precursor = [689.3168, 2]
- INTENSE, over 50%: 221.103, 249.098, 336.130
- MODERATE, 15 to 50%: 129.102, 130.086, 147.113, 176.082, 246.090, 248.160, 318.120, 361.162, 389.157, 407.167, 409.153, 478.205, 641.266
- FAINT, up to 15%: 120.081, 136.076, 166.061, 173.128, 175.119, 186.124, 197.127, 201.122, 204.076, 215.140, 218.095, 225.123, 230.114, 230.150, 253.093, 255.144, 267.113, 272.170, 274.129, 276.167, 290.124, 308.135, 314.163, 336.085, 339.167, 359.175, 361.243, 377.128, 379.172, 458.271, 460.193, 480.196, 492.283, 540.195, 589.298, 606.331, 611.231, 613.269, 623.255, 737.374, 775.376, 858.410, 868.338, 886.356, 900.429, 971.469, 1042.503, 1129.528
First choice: (-17.03)-QHSAAYMNMLTK
Confidence in the match: confident
Modifications: cyclisation to pyroglutamate on the N-terminus; Calculated mass: 1376.6217 Da; Mass error: -1.9 ppm; Bonds covered: 10 of 11; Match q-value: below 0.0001; Order not fixed by the main ion series: Q1-H2
Explained peaks: 147.113 (y1+); 248.160 (y2+); 361.243 (y3+); 492.283 (y4+); 606.331 (y5+); 737.374 (y6+); 900.429 (y7+); 971.469 (y8+); 1042.503 (y9+); 1129.528 (y10+); 249.098 (b2+); 336.130 (b3+); 407.167 (b4+); 478.205 (b5+); 641.266 (b6+); 886.356 (b8+); 129.102 (y1-H2O+); 130.086 (y1-NH3+); 230.150 (y2-H2O+); 589.298 (y5-NH3+); 318.120 (b3-H2O+); 389.157 (b4-H2O+); 460.193 (b5-H2O+); 623.255 (b6-H2O+); 868.338 (b8-H2O+); 221.103 (a2+); 308.135 (a3+); 379.172 (a4+); 613.269 (a6+); 197.127 (internal LT-H2O); 215.140 (internal LT); 218.095 (internal MN-CO); 230.114 (internal SAA); 246.090 (internal MN); 359.175 (internal NML); 377.128 (internal MNM); 409.153 (internal YMN); 540.195 (internal YMNM); 136.076 (immonium Y)

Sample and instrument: The study covers Candida albicans and Proteus mirabilis HI4320. Conditions of this sample: strain: HI4320; medium: KBM cell culture medium; treatment: none (unconditioned medium); time: 5 h. The peptides come from proteins digested with trypsin. Spectra from Q Exactive HF.